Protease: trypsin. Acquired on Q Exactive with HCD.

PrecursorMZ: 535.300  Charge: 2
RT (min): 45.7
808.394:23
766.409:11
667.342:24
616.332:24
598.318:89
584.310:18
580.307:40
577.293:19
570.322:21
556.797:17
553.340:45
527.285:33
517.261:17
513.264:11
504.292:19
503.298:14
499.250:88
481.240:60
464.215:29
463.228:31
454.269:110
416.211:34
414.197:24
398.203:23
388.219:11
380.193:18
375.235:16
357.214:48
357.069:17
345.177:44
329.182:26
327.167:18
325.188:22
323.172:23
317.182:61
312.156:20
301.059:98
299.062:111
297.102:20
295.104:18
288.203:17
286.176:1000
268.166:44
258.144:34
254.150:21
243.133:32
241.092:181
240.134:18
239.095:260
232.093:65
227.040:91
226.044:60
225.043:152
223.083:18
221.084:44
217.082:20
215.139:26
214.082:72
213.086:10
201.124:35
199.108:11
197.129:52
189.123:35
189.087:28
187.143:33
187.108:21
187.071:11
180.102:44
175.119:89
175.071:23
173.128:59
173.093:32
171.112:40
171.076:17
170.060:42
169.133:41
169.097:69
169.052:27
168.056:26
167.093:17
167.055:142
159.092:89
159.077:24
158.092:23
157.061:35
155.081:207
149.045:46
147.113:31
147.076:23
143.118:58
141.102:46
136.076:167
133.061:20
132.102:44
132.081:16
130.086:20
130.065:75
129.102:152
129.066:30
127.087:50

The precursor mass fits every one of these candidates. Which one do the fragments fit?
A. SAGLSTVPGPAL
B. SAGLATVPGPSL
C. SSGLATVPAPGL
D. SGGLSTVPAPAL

C, which is SSGLATVPAPGL. The b and y ions that match come to 9 for A, 3 for B, 12 for C and 1 for D.

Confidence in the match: confident
Explained peaks: 132.10 [y1], 147.08 [a2], 157.06 [b2-H2O], 171.11 [y2-H2O], 175.07 [b2], 189.12 [y2], 214.08 [b3-H2O], 232.09 [b3], 240.13 [internal-SGL-H2O], 258.14 [internal-SGL], 268.17 [y3-H2O], 286.18 [y3], 317.18 [a4], 323.17 [internal-PAPG], 327.17 [b4-H2O], 329.18 [internal-SGLA], 345.18 [b4], 357.21 [y4], 388.22 [a5], 398.20 [b5-H2O], 416.21 [b5], 454.27 [y5], 499.25 [b6-H2O], 517.26 [b6], 553.34 [y6], 598.32 [b7-H2O], 616.33 [b7], 766.41 [b9-H2O]